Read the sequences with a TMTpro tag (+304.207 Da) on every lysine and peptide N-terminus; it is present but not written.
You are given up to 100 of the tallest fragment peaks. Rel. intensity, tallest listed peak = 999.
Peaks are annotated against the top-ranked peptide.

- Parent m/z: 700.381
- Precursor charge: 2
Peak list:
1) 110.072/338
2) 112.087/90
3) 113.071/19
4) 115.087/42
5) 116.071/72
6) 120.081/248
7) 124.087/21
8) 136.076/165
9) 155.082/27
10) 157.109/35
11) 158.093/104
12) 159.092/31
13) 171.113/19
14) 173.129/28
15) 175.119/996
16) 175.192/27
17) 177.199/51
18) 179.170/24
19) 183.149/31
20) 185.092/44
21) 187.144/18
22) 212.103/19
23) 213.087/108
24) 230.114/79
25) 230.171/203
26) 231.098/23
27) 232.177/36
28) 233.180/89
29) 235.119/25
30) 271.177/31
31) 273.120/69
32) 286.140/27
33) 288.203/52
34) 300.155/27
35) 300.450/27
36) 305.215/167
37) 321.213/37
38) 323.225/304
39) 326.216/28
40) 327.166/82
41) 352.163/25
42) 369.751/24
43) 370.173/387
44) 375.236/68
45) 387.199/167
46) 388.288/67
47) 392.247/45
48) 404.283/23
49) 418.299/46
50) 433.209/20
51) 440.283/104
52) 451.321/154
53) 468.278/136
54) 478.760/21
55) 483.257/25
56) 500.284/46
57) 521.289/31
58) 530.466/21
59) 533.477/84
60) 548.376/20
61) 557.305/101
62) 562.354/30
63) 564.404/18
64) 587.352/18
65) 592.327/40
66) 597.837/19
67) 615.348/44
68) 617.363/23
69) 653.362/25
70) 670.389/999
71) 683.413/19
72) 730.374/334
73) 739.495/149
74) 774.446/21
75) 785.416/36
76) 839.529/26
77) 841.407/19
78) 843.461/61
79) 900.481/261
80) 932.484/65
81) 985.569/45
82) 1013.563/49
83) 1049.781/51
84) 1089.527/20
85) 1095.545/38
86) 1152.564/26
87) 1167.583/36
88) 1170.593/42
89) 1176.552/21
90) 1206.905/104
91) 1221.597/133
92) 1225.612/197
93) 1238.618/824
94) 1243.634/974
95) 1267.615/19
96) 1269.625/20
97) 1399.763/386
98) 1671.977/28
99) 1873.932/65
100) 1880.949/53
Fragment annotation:
m/z 670.389: y6+
m/z 175.119: y1+
m/z 370.173: y3-NH3+
m/z 1399.763: precursor+
m/z 730.374: b3+
m/z 900.481: b5+
m/z 120.081: imm(F)
m/z 305.215: cleaved tag
m/z 387.199: y3+
m/z 136.076: imm(Y)
m/z 468.278: b1+
m/z 213.087: int(PN(+0.98))
m/z 158.093: y1-NH3+
m/z 440.283: a1+
m/z 557.305: y5+
m/z 112.087: imm(R-NH3)
m/z 273.120: y2-NH3+
m/z 932.484: y8+
m/z 843.461: b4+
m/z 1013.563: b6+
m/z 500.284: y4+
m/z 985.569: a6+
m/z 615.348: b2+
m/z 185.092: int(PN(+0.98)-CO)
m/z 785.416: y7+
m/z 157.109: y1-H2O+
m/z 286.140: int(DLG)
m/z 653.362: y6-NH3+
m/z 483.257: y4-NH3+
m/z 433.209: int(FDLG)
m/z 171.113: int(LG)
m/z 587.352: a2+
Candidates, best first:
1) YFDLGLPN(+0.98)R	very strong, 99%
Monoisotopic mass: 1398.7468 Da | Intensity explained: 50% | Observed mass: 1398.747 Da | Residues the ladder does not order: P7-N8

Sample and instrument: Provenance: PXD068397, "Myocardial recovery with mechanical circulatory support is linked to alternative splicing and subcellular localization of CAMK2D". The sample originates from Homo sapiens. Proteolytic enzyme: trypsin. Analysis was carried out on Q Exactive HF-X. Where isotope peaks gave a fragment's charge, it was converted to its singly charged m/z.